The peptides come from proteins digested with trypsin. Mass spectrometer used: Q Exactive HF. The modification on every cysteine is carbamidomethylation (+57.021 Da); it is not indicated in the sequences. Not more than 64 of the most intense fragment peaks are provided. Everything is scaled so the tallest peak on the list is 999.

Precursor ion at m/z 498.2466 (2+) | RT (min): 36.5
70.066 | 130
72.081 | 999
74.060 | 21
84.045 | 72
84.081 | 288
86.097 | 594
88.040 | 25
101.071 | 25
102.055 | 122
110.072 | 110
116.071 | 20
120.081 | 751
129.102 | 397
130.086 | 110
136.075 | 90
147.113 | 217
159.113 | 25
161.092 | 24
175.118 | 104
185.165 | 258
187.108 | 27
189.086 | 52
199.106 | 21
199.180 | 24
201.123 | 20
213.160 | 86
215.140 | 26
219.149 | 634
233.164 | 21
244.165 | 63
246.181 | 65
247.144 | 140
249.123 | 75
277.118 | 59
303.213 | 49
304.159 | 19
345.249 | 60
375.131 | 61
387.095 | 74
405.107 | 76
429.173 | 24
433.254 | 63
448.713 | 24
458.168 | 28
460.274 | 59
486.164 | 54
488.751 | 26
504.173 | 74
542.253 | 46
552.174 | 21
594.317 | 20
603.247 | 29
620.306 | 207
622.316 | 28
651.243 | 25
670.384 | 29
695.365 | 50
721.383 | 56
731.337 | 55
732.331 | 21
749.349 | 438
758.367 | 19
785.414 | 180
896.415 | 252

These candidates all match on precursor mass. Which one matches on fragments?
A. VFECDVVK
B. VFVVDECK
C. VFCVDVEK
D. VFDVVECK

Best fit: A
Series b and y, matched ions: 10 for A, 5 for B, 5 for C and 5 for D.

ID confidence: confident
Interpreted peaks: y1 = 147.113, y2 = 246.181, y3 = 345.249, y4 = 460.274, y5 = 620.306, y6 = 749.349, y7 = 896.415, y7(2+) = 448.713, b2 = 247.144, b5 = 651.243, y1-H2O = 129.102, y1-NH3 = 130.086, y6-H2O = 731.337, a2 = 219.149, int FE-CO = 249.123, int FE = 277.118, int CDV = 375.131, int ECD-H2O = 387.095, int ECD = 405.107, int ECDV = 504.173, int FECD = 552.174, immonium V = 72.081, immonium E-H2O = 84.045, immonium K-NH3 = 84.081, immonium D = 88.040, immonium E = 102.055, immonium F = 120.081